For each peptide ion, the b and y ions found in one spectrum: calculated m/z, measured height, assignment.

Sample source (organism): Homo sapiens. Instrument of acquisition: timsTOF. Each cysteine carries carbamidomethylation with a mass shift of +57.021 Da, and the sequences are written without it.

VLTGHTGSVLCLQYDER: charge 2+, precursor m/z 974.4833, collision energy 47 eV
508.2878:551 = b5
582.2518:764 = y4
609.3355:686 = b6
666.3569:1000 = b7
852.4574:686 = b9
983.4251:562 = y7
1096.5092:730 = y8
1238.6561:540 = b12
1339.6311:449 = y11

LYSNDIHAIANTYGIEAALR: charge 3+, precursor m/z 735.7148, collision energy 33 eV
359.2401:332 = y3
422.2034:540 = b7 2+
430.2773:343 = y4
446.7480:489 = y8 2+
457.7220:573 = b8 2+
559.3198:371 = y5
606.8040:882 = b11 2+
657.3279:371 = b12 2+
672.4039:236 = y6
729.4254:978 = y7
767.3702:259 = b14 2+
806.9439:298 = y15 2+
843.3995:141 = b7
864.4574:612 = y16 2+
888.4336:388 = b16 2+
892.4887:214 = y8
914.4366:67 = b8
921.4789:444 = y17 2+
964.9949:1000 = y18 2+
1027.5208:354 = b9
1107.5793:62 = y10
1178.6165:416 = y11
1212.6007:309 = b11
1313.6484:287 = b12

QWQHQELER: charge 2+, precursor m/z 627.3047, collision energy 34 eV
546.2882:773 = y4
674.3468:1000 = y5
708.3212:387 = b5
811.4057:320 = y6
939.4643:133 = y7
1079.4905:854 = b8
1125.5436:387 = y8

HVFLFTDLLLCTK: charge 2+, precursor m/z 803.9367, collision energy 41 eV
384.2030:875 = b3
408.1911:473 = y3
497.2871:1000 = b4
521.2752:768 = y4
644.3555:625 = b5
747.4433:616 = y6
963.5179:544 = y8
973.5142:581 = b8
1110.5863:420 = y9
1199.6823:250 = b10
1370.7389:464 = y11

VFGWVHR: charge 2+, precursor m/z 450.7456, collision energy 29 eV
304.1656:185 = b3
312.1779:185 = y2
411.2463:375 = y3
490.2449:104 = b4
597.3256:83 = y4
654.3470:1000 = y5
801.4155:596 = y6

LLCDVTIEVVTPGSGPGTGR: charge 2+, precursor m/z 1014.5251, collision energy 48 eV
387.2061:622 = b3
502.2330:622 = b4
544.2838:976 = y6
601.3014:671 = b5
688.3373:988 = y8
702.3491:146 = b6
785.3900:756 = y9
815.4332:829 = b7
886.4377:671 = y10
944.4758:708 = b8
985.5062:415 = y11
1043.5442:561 = b9
1084.5746:549 = y12
1142.6125:768 = b10
1213.6172:1000 = y13
1243.6603:146 = b11
1326.7012:634 = y14
1427.7489:744 = y15

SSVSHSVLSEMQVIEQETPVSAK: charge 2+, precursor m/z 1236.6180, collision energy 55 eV
501.3031:901 = y5
602.3508:437 = y6
797.4152:1000 = b8
988.4946:690 = y9
1013.4898:591 = b10
1371.6573:507 = b13

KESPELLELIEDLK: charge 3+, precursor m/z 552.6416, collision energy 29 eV
399.2238:278 = b7 2+
504.2664:1000 = y4
571.2722:314 = b5
617.3505:273 = y5
656.3740:268 = y11 2+
684.3563:943 = b6
730.4345:299 = y6
797.4404:665 = b7
859.4771:278 = y7
926.4829:201 = b8
972.5612:402 = y8
1039.5670:253 = b9

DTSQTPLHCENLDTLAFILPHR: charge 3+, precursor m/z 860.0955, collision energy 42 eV
217.0819:550 = b2
409.2306:318 = y3
432.1725:609 = b4
483.7978:483 = y8 2+
522.3147:371 = y4
533.2202:497 = b5
630.2729:424 = b6
635.3987:1000 = y5
642.2697:563 = b11 2+
698.8117:497 = b12 2+
782.4672:967 = y6
806.8490:914 = b14 2+
853.5043:338 = y7
880.4159:543 = b8
898.9096:503 = b16 2+
966.5883:265 = y8
1023.5331:537 = y17 2+
1067.6360:497 = y9
1074.0570:497 = y18 2+
1169.4891:292 = b10
1612.6908:331 = b14

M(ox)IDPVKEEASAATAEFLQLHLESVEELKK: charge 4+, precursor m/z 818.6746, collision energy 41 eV
515.2497:720 = b9 2+
572.2748:232 = b5
594.2843:952 = b11 2+
629.8029:464 = b12 2+
680.3267:504 = b13 2+
783.4485:968 = y13 2+
829.4124:88 = b7
856.9827:368 = y14 2+
921.5040:656 = y15 2+
957.0226:680 = y16 2+
958.4550:472 = b8
961.5201:848 = y8
1007.5464:1000 = y17 2+
1029.4921:320 = b9
1043.0649:752 = y18 2+
1074.6041:384 = y9
1116.5242:152 = b10
1187.5613:208 = b11

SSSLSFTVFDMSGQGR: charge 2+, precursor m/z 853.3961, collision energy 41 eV
417.2205:392 = y4
462.2195:379 = b5
504.2525:359 = y5
635.2930:569 = y6
710.3356:190 = b7
750.3199:471 = y7
809.4039:314 = b8
897.3883:1000 = y8
956.4724:314 = b9
996.4567:523 = y9
1097.5044:379 = y10
1202.5398:157 = b11
1331.6049:137 = y12

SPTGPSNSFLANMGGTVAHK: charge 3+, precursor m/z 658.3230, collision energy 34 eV
400.7078:729 = y8 2+
527.2460:708 = b6
555.3250:677 = y5
641.2889:583 = b7
669.3679:698 = y7
728.3210:510 = b8
800.4083:667 = y8
875.3893:958 = b9
914.4512:1000 = y9
985.4884:656 = y10
988.4734:208 = b10
1173.5535:240 = b12

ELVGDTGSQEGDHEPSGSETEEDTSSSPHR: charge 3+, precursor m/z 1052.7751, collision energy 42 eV
409.2306:294 = y3
514.2507:745 = b5
615.2985:912 = b6
759.3519:569 = b8
851.8612:1000 = y16 2+
1243.0027:971 = y23 2+
1271.5134:363 = y24 2+
1408.0615:490 = y27 2+
1454.6030:108 = b14